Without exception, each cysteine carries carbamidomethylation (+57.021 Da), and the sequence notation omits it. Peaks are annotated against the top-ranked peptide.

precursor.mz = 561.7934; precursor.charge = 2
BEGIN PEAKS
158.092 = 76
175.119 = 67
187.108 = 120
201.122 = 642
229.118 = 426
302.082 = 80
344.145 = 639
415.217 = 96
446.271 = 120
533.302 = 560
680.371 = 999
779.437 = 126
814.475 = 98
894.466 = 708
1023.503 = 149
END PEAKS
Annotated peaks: y1 (175.119) | y4 (446.271) | y5 (533.302) | y6 (680.371) | y7 (779.437) | y8 (894.466) | y9 (1023.503) | b2 (229.118) | b3 (344.145) | y1-NH3 (158.092) | a2 (201.122)
Potential peptides: {"VEDVFSITGR": "99%"}
Modifications: none | Molecular formula: C49H79N13O17 | Monoisotopic mass: 1121.5717 Da | Precursor mass error: +0.5 ppm | Matched intensity: 92% | Backbone bonds with an ion: 7 of 9 | Measured neutral mass: 1121.572 Da | Termini: one end was not made by the enzyme | Residues whose order the peaks leave open: I7-G9

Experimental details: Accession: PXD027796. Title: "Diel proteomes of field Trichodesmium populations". Sample conditions: organism: Trichodesmium; material: colonies of mixed morphology; setting: open ocean surface, subtropical Atlantic; extract: SDS protein extract, tryptic digest. Digestion of the proteins employed trypsin. Recorded on Q Exactive HF.